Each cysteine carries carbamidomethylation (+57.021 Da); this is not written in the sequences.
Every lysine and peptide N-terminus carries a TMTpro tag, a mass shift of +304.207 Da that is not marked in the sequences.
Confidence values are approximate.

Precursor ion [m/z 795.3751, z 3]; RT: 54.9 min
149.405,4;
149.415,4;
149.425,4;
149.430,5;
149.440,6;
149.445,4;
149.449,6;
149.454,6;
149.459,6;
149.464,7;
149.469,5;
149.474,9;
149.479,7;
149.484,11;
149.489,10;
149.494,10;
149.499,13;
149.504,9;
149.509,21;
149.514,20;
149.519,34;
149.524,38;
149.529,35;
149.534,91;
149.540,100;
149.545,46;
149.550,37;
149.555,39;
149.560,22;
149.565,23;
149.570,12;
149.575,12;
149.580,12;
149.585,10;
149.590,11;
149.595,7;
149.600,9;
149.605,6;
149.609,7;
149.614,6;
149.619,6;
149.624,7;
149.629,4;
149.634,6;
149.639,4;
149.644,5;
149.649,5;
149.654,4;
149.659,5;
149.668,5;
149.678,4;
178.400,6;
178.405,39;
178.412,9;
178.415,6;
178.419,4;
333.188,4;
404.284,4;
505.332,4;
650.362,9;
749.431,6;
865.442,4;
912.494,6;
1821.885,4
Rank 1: VTMNDEDM[Oxidation]DTYVFAVGTR
Certainty: 85%
PTMs: oxidation on M8
Formula: C95[13C]7H159N23[15N]2O36S2
Mass error: +1.6 ppm
Bonds covered: 7 of 17
Protein: PAT complex subunit CCDC47 (CCDC47, Q96A33)
Position in protein: 249-266
Matched peaks:
y6	650.36
y8	912.49
y7	749.43
y3	333.19
b5	865.44
b1	404.28
b2	505.33

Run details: This one is from Homo sapiens. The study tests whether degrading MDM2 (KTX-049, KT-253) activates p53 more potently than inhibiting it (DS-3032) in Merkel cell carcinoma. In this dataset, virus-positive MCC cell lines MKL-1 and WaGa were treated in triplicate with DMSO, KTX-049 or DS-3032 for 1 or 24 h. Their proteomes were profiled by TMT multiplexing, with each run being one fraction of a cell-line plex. Protease used: trypsin. The mass spectrometer used was Orbitrap Fusion Lumos, with HCD as the fragmentation method.